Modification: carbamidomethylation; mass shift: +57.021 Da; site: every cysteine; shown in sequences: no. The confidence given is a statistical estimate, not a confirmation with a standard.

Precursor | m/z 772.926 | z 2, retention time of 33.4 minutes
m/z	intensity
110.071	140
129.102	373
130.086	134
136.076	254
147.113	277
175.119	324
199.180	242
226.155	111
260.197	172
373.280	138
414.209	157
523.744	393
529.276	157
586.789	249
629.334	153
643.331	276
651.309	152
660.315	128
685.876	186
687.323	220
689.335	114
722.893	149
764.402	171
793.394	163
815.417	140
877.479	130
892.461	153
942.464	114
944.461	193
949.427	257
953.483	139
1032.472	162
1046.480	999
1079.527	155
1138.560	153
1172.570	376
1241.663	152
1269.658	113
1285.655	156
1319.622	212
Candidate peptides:
1. ARADCIKEIDLLK | 99%
Monoisotopic mass: 1543.8392 Da | Explained intensity: 36% | Cleavages seen: 8 of 12 | Taxon: Homo sapiens | Precursor neutral mass: 1543.837 Da | Order taken from the database: A1-D4, C5-I6
Identified fragments: y1 (147.11), y2 (260.20), y3 (373.28), b4 (414.21), b6 (687.32), b7 (815.42), b8 (944.46), b9 2+ (529.28), b10 (1172.57), b10 2+ (586.79), b11 (1285.66), b11 2+ (643.33), y1-H2O (129.10), y1-NH3 (130.09)

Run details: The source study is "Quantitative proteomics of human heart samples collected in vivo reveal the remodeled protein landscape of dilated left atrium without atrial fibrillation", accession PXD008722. The sample originates from Homo sapiens. Protein cleavage by trypsin. Note that the data were acquired on Q Exactive with HCD fragmentation.